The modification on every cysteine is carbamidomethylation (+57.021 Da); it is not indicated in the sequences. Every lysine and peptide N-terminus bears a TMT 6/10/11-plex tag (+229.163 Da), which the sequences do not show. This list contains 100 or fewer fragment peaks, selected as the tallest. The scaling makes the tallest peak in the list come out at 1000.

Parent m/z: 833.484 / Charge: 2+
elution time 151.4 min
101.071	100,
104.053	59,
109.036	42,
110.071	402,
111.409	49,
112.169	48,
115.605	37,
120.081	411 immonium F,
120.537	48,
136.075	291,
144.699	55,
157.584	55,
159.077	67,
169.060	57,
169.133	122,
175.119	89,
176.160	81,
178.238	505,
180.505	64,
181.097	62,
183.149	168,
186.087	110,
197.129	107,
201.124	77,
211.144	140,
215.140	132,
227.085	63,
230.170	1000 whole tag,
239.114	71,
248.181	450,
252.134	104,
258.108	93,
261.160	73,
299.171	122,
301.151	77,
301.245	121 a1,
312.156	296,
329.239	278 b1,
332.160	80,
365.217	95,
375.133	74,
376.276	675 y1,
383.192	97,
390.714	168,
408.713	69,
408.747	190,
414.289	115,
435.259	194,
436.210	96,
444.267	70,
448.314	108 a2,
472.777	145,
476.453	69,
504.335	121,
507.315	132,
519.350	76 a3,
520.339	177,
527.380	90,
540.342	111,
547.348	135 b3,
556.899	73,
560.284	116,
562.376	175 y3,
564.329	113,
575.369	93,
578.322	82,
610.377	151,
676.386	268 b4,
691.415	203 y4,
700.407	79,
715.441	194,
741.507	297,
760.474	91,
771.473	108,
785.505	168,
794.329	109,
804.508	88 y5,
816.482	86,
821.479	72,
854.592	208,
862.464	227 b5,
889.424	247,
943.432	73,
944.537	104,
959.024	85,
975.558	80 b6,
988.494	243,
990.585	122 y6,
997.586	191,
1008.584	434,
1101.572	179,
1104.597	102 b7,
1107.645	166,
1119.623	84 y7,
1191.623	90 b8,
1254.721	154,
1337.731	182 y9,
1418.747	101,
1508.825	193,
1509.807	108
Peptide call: VFAEWLESVK
Confidence: very high, 99%
Species: Felis catus | Neutral mass: 1664.953 Da

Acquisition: Biological source: Felis catus. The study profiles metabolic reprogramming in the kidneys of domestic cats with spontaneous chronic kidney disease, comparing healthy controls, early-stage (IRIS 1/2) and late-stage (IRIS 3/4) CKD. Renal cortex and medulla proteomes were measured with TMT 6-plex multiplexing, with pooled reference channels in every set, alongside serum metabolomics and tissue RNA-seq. Protein digestion was performed with trypsin. Analysis was carried out on Orbitrap Fusion Lumos.